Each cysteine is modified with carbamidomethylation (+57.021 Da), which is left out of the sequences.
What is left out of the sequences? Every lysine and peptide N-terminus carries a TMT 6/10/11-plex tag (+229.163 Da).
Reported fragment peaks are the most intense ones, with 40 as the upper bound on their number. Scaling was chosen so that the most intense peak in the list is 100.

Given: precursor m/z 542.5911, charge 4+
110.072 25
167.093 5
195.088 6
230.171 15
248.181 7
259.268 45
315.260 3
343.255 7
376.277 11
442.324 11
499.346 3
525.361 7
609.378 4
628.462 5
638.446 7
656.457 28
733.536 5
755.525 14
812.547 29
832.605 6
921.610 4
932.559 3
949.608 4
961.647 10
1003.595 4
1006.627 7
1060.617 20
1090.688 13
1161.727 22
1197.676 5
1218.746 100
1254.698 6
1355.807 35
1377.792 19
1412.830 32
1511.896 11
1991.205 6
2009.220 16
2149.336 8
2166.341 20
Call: LVTIVGHGAEEVKK
Estimated probability: 0.99
Runners-up: none
PTMs: only the fixed ones
Molecular formula: C90[13C]12H174N21[15N]3O26
Mass error: +0.4 ppm
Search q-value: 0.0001
From protein: Bifunctional protein GlmU (glmU, P14192)
Species: Bacillus subtilis
Precursor neutral mass: 2166.335 Da
Order not fixed by the main ion series: T3-I4
Marked peaks: [(110.072, "immonium H"), (167.093, "int(GH-CO)"), (195.088, "int(GH)"), (230.171, "whole tag"), (315.260, "a1+"), (343.255, "b1+"), (376.277, "y1+"), (442.324, "b2+"), (525.361, "b3-H2O+"), (628.462, "a4+"), (638.446, "b4-H2O+"), (656.457, "b4+"), (733.536, "y2+"), (755.525, "b5+"), (812.547, "b6+"), (832.605, "y3+"), (921.610, "a7+"), (949.608, "b7+"), (961.647, "y4+"), (1006.627, "b8+"), (1090.688, "y5+"), (1161.727, "y6+"), (1218.746, "y7+"), (1355.807, "y8+"), (1412.830, "y9+"), (1511.896, "y10+")]

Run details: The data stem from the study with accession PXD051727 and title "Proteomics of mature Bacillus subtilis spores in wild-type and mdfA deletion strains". Sample from Bacillus subtilis PY79. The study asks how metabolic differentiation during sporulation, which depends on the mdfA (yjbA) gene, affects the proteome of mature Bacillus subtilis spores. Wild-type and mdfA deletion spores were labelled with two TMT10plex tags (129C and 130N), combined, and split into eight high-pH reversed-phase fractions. Recorded for this sample: strain: PY79; material: mature spores; extract: high pH reversed-phase peptide fraction; fraction: 6. Enzymatic digestion was performed using trypsin. The spectra were recorded on Orbitrap Fusion.